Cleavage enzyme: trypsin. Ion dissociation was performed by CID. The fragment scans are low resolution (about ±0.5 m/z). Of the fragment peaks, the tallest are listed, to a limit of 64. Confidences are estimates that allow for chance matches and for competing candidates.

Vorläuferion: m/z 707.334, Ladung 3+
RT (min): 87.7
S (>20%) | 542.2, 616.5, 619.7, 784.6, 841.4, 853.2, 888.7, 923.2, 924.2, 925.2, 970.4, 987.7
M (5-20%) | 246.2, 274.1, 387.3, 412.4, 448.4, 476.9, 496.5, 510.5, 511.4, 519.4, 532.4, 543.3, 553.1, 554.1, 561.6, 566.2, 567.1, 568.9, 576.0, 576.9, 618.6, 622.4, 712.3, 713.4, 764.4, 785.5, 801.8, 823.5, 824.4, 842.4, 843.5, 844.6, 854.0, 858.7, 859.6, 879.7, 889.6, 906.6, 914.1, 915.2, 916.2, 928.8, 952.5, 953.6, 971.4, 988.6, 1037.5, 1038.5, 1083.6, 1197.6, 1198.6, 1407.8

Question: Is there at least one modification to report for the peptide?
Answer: Yes, specifically carbamidomethylation on C6.

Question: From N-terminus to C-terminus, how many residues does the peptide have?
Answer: Residue count: 18.

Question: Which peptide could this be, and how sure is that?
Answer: SWAAHC(cam)PLNLEEGLHEEK
Match confidence: almost certain, 99%

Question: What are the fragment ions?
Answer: 542.2 y4, 712.3 y6, 841.4 y7, 970.4 y8, 1083.6 y9, 1197.6 y10, 1407.8 y12, 784.6 y13++, 853.2 y14++, 888.7 y15++, 924.2 y16++, 616.5 y16+++, 274.1 b2, 553.1 b5, 1037.5 b9, 519.4 b9++, 576.0 b10++, 858.7 b15++, 987.7 b17++, 387.3 y3-H2O, 823.5 y7-H2O, 914.1 b16-H2O++, 246.2 a2, 923.2 b16++ or b8, 543.3 y4 isotope, 842.4 y7 isotope, 971.4 y8 isotope, 1038.5 b9 isotope, 1198.6 y10 isotope

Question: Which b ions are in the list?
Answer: b2, b5, b9, b10, b15 and b17.

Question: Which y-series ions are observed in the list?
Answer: y4, y6, y7, y8, y9, y10, y12, y13, y14, y15 and y16.